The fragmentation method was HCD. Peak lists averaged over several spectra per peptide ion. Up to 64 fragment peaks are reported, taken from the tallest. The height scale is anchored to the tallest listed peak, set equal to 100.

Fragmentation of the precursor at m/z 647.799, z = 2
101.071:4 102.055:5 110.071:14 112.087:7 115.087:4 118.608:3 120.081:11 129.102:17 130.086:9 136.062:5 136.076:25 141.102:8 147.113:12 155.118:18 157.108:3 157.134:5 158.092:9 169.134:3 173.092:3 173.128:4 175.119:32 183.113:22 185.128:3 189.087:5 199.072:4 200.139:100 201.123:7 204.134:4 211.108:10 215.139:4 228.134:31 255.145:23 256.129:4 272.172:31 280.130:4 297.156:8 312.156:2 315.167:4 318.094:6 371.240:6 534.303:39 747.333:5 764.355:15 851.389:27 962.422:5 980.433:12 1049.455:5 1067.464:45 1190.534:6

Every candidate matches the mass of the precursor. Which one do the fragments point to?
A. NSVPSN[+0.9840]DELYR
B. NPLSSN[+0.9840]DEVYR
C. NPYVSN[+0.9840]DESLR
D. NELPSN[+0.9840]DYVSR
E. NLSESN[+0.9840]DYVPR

NLSESN[+0.9840]DYVPR, listed as E. How many b and y ions does each candidate match? 1 for A, 1 for B, 1 for C, 1 for D and 10 for E.

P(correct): 0.99
Assigned peaks:
- y1, 175.119
- y2, 272.172
- y3, 371.240
- y4, 534.303
- y6, 764.355
- y7, 851.389
- y8, 980.433
- y9, 1067.464
- b2, 228.134
- b3, 315.167
- y1-H2O, 157.108
- y1-NH3, 158.092
- y2-NH3, 255.145
- y6-NH3, 747.333
- y8-H2O, 962.422
- y9-H2O, 1049.455
- b2-NH3, 211.108
- b3-H2O, 297.156
- a2, 200.139
- internal LS-CO, 173.128
- internal LS-H2O, 183.113
- internal LS, 201.123
- internal SN[+0.9840]D, 318.094
- E immonium, 102.055
- R-NH3 immonium, 112.087
- Y immonium, 136.076